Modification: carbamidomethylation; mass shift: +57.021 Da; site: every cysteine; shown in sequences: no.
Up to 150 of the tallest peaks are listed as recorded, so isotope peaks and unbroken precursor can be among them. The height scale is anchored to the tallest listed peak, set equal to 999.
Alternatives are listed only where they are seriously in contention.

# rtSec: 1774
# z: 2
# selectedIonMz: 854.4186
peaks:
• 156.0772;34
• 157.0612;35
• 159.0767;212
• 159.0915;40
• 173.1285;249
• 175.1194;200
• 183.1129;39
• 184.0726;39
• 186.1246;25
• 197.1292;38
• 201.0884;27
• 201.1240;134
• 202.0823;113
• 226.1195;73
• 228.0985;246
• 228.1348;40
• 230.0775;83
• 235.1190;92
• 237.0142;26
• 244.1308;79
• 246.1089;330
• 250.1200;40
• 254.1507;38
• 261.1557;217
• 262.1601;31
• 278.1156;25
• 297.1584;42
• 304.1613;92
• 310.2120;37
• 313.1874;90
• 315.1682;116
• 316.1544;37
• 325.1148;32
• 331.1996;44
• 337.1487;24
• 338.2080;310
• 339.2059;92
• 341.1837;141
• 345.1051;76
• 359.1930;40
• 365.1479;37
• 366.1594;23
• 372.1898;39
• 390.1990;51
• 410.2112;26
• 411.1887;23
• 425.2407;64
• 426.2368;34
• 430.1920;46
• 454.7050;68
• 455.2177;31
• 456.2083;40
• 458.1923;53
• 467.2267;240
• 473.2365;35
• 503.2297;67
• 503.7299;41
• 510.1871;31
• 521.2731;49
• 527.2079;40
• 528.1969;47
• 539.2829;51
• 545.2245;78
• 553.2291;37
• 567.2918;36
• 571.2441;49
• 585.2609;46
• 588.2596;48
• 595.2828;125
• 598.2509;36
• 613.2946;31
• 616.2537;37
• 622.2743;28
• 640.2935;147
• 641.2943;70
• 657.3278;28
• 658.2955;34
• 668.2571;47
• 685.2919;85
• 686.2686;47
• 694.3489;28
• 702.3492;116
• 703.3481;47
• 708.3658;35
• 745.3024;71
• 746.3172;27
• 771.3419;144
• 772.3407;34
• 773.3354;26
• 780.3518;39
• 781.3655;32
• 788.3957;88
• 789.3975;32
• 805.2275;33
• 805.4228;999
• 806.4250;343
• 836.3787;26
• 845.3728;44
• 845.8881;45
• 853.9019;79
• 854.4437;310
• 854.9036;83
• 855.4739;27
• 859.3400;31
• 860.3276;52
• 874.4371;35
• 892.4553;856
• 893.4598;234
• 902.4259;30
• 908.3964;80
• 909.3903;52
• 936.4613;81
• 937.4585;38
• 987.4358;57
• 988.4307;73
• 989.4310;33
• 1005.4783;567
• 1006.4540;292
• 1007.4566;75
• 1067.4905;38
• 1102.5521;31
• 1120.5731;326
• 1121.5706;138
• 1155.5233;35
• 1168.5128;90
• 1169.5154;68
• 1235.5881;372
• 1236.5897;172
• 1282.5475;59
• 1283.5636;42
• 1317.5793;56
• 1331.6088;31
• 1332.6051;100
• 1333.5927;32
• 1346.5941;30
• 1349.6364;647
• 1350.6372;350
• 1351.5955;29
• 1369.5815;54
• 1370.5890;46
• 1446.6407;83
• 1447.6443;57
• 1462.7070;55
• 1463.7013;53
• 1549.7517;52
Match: SASLNDDLSPLQYER
Certainty: confident
Modified residues: none | Formula: C72H114N20O28 | Precursor mass error: +6.7 ppm | Matched intensity: 56% | Cleavages seen: 12 of 14 | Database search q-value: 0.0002 | Measured neutral mass: 1706.823 Da | Order taken from the database: S1-A2, D7-L8
Interpreted peaks: 175.12 -> y1; 304.16 -> y2; 467.23 -> y3; 595.28 -> y4; 708.37 -> y5; 805.42 -> y6; 892.46 -> y7; 1120.57 -> y9; 1235.59 -> y10; 1349.64 -> y11; 1462.71 -> y12; 1549.75 -> y13; 159.08 -> b2; 246.11 -> b3; 359.19 -> b4; 473.24 -> b5; 588.26 -> b6; 788.40 -> y6-NH3; 874.44 -> y7-H2O; 1102.55 -> y9-H2O; 1332.61 -> y11-NH3; 228.10 -> b3-H2O; 341.18 -> b4-H2O; 456.21 -> b5-NH3; 686.27 -> b7-NH3; 331.20 -> a4; 173.13 -> int. SL-CO; 183.11 -> int. SL-H2O; 201.12 -> int. SL; 202.08 -> int. ND-CO; 228.13 -> int. LN; 230.08 -> int. ND; 297.16 -> int. SLN-H2O; 315.17 -> int. SLN; 339.21 -> int. PLQ; 345.11 -> int. NDD; 426.24 -> int. SPLQ; 430.19 -> int. SLND; 458.19 -> int. LNDD; 789.40 -> y6-NH3 isotope; 806.43 -> y6 isotope; 893.46 -> y7 isotope; 1121.57 -> y9 isotope; 1236.59 -> y10 isotope; 1350.64 -> y11 isotope; 1463.70 -> y12 isotope

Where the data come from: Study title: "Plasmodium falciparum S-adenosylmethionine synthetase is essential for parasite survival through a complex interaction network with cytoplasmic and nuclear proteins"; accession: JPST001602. Recorded for this sample: organism: Plasmodium falciparum; strain: NF54; extract: streptavidin pull-down of biotinylated proteins; method: nanoLC-MS/MS Orbitrap Exploris 480 DDA positive mode. Proteolysis was carried out with trypsin. Fragmented by HCD.